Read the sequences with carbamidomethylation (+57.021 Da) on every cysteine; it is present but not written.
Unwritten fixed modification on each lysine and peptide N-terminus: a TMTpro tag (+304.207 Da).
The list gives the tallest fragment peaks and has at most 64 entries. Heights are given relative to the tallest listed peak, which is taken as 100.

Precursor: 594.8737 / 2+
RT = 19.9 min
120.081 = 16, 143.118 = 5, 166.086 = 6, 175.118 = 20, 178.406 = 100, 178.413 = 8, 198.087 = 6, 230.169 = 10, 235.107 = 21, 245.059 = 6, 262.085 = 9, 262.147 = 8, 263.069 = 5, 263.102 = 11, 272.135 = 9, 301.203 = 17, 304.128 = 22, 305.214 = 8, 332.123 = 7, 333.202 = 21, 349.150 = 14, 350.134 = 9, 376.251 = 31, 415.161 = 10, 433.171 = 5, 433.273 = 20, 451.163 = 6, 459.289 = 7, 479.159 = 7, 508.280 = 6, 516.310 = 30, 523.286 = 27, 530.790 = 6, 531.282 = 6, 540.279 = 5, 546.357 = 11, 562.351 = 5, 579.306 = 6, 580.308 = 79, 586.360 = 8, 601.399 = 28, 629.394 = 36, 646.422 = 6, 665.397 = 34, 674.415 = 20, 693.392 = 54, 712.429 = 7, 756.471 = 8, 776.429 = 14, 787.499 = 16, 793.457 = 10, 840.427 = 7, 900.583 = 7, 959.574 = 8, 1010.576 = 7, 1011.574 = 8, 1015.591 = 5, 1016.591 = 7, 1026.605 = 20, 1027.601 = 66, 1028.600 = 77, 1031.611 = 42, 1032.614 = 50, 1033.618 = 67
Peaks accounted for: 674.415 (b3), 175.118 (y1), 433.273 (b1), 787.499 (b4), 546.357 (b2), 272.135 (y2-NH3), 586.360 (p-NH3(2+)), 305.214 (tag ion), 756.471 (y6), 900.583 (b5), 646.422 (a3)
Hits: {"QIQLINR": 0.90}
Precursor mass error: +1.5 ppm; Intensity explained: 11%; Cleavages seen: 6 of 6; Species: Homo sapiens; Neutral mass: 1187.733 Da; Residues whose order the peaks leave open: none

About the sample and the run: Source organism: Homo sapiens. Digestion of the proteins employed trypsin. Acquired on Orbitrap Fusion Lumos with HCD.